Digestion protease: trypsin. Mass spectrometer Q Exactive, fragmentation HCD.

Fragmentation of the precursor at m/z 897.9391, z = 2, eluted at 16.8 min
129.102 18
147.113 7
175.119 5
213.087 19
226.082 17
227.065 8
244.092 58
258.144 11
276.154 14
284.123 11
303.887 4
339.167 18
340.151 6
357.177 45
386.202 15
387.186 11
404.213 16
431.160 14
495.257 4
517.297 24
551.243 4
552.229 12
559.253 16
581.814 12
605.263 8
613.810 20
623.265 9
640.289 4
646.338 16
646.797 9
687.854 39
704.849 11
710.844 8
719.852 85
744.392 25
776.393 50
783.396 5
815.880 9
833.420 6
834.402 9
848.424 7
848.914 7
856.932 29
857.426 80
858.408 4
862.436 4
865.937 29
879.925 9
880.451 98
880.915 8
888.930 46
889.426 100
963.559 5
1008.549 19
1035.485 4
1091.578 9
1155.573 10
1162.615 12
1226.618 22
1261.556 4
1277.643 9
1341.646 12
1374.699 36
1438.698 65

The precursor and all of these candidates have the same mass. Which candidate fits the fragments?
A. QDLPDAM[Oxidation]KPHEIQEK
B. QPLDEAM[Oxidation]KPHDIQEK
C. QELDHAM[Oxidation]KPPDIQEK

The answer is A.

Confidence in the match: secure, 99%
Identified fragments:
m/z 147.11: y1
m/z 276.15: y2
m/z 404.21: y3
m/z 517.30: y4
m/z 646.34: y5
m/z 783.40: y6
m/z 880.45: y7
m/z 1008.55: y8
m/z 1155.57: y9
m/z 1226.62: y10
m/z 613.81: y10++
m/z 1341.65: y11
m/z 1438.70: y12
m/z 719.85: y12++
m/z 776.39: y13++
m/z 244.09: b2
m/z 357.18: b3
m/z 640.29: b6
m/z 129.10: y1-H2O
m/z 258.14: y2-H2O
m/z 386.20: y3-H2O
m/z 387.19: y3-NH3
m/z 862.44: y7-H2O
m/z 1091.58: y9-CH4SO
m/z 1162.62: y10-CH4SO
m/z 581.81: y10-CH4SO++
m/z 1277.64: y11-CH4SO
m/z 1374.70: y12-CH4SO
m/z 687.85: y12-CH4SO++
m/z 710.84: y12-H2O++
m/z 744.39: y13-CH4SO++
m/z 226.08: b2-H2O
m/z 227.07: b2-NH3
m/z 339.17: b3-H2O
m/z 340.15: b3-NH3
m/z 551.24: b5-H2O
m/z 552.23: b5-NH3
m/z 623.27: b6-NH3
m/z 1261.56: b11-NH3
m/z 815.88: b14-H2O++
m/z 865.94: p-CH4SO++
m/z 888.93: p-H2O++
m/z 889.43: p-NH3++
m/z 213.09: internal PD
m/z 284.12: internal PDA
m/z 431.16: internal PDAM[Oxidation]
m/z 559.25: internal PDAM[Oxidation]K